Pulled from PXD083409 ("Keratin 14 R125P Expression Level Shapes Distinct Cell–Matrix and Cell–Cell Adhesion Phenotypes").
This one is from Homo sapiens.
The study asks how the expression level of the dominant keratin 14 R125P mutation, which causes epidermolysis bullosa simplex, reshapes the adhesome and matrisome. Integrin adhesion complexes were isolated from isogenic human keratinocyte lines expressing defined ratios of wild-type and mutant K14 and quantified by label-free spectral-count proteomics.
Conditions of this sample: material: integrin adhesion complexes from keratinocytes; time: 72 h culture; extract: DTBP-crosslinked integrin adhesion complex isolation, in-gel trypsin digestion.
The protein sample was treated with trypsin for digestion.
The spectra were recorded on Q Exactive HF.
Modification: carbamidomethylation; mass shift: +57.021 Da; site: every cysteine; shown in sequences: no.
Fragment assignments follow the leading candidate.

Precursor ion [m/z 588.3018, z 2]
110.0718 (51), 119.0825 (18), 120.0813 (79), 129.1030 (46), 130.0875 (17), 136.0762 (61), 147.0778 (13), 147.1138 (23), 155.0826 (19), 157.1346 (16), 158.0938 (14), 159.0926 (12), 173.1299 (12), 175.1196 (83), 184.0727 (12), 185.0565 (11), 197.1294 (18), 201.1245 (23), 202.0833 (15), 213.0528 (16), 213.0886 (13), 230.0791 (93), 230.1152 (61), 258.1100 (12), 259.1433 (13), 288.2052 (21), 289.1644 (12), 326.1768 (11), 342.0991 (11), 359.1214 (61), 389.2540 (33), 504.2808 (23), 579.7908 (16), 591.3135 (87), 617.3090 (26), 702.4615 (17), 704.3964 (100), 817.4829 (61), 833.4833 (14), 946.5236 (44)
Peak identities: 158.0938 -> y1-17 | 173.1299 -> int LS-28 | 175.1196 -> y1 | 201.1245 -> int LS | 202.0833 -> a2 | 213.0528 -> b2-17 | 230.0791 -> b2 | 259.1433 -> y2-17 | 342.0991 -> b3-17 | 359.1214 -> b3 | 389.2540 -> y3 | 504.2808 -> y4 | 579.7908 -> p-17^2 | 591.3135 -> y5 | 704.3964 -> y6 | 817.4829 -> y7 | 946.5236 -> y8
Proposed peptide: NDELLSDLTR, near certain, 99%
Modifications: none
Chemical formula: C48H82N14O20
Error: +5.2 ppm
Bonds covered: 7 of 9
Measured neutral mass: 1174.589 Da
Residues the ladder does not order: N1-D2, L8-T9